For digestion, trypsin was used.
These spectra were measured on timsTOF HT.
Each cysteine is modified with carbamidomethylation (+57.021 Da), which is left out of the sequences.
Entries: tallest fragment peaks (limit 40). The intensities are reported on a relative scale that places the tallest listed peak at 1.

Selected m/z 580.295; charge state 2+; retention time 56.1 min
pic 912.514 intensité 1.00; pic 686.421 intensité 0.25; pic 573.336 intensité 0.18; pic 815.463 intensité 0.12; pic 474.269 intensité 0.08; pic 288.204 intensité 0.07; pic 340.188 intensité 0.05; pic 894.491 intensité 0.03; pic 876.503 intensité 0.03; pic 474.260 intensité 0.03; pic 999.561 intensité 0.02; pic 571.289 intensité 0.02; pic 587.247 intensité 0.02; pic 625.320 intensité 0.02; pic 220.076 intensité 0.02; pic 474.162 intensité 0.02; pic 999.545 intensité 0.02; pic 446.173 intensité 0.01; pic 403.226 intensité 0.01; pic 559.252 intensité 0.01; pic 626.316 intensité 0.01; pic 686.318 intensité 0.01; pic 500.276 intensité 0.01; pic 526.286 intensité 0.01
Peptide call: CSPELVADLR
Conf.: 0.99
Alternative assignments: none in contention
Chemical formula: C48H82N14O17S; Monoisotopic mass: 1158.5703 Da; Matched intensity: 95%; Bonds covered: 8 of 9; Precursor neutral mass: 1158.575 Da; Cleavage: one end was not made by the enzyme; Order taken from the database: L9-R10
Ions assigned:
m/z 912.514: y8
m/z 686.421: y6
m/z 573.336: y5
m/z 815.463: y7
m/z 474.269: y4
m/z 288.204: y2
m/z 340.188: int PEL
m/z 894.491: y8-H2O
m/z 571.289: precursor-H2O^2
m/z 587.247: b5
m/z 625.320: int PELVAD
m/z 220.076: a2
m/z 474.162: b4
m/z 999.545: y9
m/z 446.173: a4
m/z 403.226: y3
m/z 559.252: a5
m/z 686.318: b6
m/z 500.276: y9^2